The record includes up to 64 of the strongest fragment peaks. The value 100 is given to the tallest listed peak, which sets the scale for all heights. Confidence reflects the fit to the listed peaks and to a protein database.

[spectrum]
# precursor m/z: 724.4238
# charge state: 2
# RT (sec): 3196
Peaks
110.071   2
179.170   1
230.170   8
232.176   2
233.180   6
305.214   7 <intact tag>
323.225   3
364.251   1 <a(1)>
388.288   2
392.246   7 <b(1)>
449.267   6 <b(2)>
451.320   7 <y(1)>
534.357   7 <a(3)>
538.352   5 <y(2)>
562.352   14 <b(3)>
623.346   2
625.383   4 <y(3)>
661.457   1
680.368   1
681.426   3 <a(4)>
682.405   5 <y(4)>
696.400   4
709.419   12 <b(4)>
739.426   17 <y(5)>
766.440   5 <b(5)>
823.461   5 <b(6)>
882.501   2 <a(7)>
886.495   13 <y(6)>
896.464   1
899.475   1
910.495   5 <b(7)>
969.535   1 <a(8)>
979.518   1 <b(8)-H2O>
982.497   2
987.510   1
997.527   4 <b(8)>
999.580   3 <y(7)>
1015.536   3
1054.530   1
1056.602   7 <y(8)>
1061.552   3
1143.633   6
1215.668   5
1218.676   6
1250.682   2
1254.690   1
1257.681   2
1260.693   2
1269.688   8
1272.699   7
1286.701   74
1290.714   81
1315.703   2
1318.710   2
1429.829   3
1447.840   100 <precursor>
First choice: [+304.2071]-SGLFGGSSK[+304.2071] (confident, 99%)
Modifications: a TMTpro tag on the N-terminus and a TMTpro tag on K9
Theoretical neutral mass: 1446.8328 Da
Explained intensity: 49%
Backbone bonds with an ion: 8 of 8
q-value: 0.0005
From protein: Alpha-soluble NSF attachment protein (Napa, P54921)
Residues: 29-37
Observed mass: 1446.833 Da
Specificity: one end was not made by the enzyme

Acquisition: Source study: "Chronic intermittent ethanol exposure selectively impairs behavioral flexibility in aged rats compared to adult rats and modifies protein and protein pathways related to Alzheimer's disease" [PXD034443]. Material from Rattus norvegicus was analysed. Digestion of the proteins employed trypsin. Acquired on Q Exactive HF.